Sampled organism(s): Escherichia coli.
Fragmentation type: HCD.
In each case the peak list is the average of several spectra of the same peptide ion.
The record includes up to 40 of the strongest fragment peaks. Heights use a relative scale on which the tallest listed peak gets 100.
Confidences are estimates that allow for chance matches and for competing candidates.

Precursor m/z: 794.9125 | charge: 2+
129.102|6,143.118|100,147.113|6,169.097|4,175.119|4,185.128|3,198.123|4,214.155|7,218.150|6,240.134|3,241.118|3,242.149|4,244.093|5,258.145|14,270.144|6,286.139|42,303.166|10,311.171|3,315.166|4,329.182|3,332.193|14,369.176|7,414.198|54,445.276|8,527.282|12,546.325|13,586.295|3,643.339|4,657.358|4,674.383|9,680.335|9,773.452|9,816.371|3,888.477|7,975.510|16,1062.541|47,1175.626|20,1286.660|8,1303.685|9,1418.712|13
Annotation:
mz,ion
147.113,y1
218.150,y2
332.193,y3
445.276,y4
546.325,y5
674.383,y6
773.452,y7
888.477,y8
975.510,y9
1062.541,y10
1175.626,y11
1303.685,y12
1418.712,y13
286.139,b2
414.198,b3
527.282,b4
816.371,b7
129.102,y1-H2O
315.166,y3-NH3
657.358,y6-NH3
1286.660,y12-NH3
643.339,y12-H2O²⁺
143.118,a1
258.145,a2
214.155,int. QL-CO
242.149,int. QL
244.093,int. DQ
311.171,int. QLS-H2O
329.182,int. QLS
Putative peptide: [Carbamidomethyl]-IDQLSSDVQTLNAK (prob. 98%)
PTMs: carbamidomethylation on the N-terminus
Matched intensity: 89%
Backbone bonds with an ion: 13 of 13
Species: Escherichia coli
Residues the ladder does not order: none